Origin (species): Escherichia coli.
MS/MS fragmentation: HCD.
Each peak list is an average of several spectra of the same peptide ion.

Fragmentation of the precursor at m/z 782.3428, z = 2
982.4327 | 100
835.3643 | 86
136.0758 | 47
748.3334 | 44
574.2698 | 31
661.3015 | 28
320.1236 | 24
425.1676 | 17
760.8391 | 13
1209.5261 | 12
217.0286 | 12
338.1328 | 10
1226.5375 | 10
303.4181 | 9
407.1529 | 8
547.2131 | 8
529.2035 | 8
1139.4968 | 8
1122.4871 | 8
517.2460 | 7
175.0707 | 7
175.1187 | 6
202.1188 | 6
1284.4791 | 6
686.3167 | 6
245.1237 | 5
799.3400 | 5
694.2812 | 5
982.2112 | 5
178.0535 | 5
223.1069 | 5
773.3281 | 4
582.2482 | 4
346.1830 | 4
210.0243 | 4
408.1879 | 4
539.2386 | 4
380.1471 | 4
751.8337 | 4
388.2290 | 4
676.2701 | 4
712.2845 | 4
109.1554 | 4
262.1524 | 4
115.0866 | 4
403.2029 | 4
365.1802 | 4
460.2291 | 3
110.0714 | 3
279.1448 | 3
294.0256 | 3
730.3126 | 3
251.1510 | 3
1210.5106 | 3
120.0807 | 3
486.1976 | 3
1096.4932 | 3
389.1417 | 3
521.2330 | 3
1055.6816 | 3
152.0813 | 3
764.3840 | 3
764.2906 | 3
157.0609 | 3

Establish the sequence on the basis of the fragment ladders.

Precursor m/z 782.3428, charge 2+, neutral mass 1562.671 Da.

y ions, from the C-terminus, starting at water plus a proton (19.018):
y1 175.1187: +156.1009 = R
y(n) 346.1830: +171.0643 = possibly G + N
y(n) 403.2029: +57.0199 = G
y(n) 460.2291: +57.0262 = G
y(n) 517.2460: +57.0169 = G
y(n) 574.2698: +57.0238 = G
y(n) 661.3015: +87.0317 = S
y(n) 748.3334: +87.0319 = S
y(n) 835.3643: +87.0309 = S
y(n) 982.4327: +147.0684 = F
y(n) 1226.5375: +244.1048 = possibly F + P, or L/I + M, or M(+15.99) + P
MH+ minus the last y ion: 337.14 = a stretch that the mass alone does not identify

We read the b series from the N-terminus, starting from a proton (1.007):
b2 175.0707: +174.0634 = possibly A + C, or S + S
b3 338.1328: +163.0621 = Y
b4 425.1676: +87.0348 = S
b5 582.2482: +157.0806 = R(+0.98)

From these steps alone: [174.0634]YSR[Deamidated]FSSSGGGG[171.0643]R.

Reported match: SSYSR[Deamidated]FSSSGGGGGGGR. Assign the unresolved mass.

174.0634 = SS (calculated 174.064)
171.0643 = GGG (calculated 171.064)
Its calculated mass is 1562.671 Da, and the precursor gives 1562.671.

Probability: 0.99
Annotated peaks: {"175.1187": "y1", "346.1830": "y4", "403.2029": "y5", "460.2291": "y6", "517.2460": "y7", "574.2698": "y8", "661.3015": "y9", "748.3334": "y10", "835.3643": "y11", "982.4327": "y12", "1226.5375": "y14", "175.0707": "b2", "338.1328": "b3", "425.1676": "b4", "582.2482": "b5", "730.3126": "y10-H2O", "1122.4871": "y13-NH3", "1209.5261": "y14-NH3", "157.0609": "b2-H2O", "320.1236": "b3-H2O", "407.1529": "b4-H2O", "712.2845": "b6-NH3", "773.3281": "precursor-H2O^2", "245.1237": "internal SR[Deamidated]", "408.1879": "internal YSR[Deamidated]", "120.0807": "imm. F", "136.0758": "imm. Y", "1210.5106": "y14-NH3 13C"}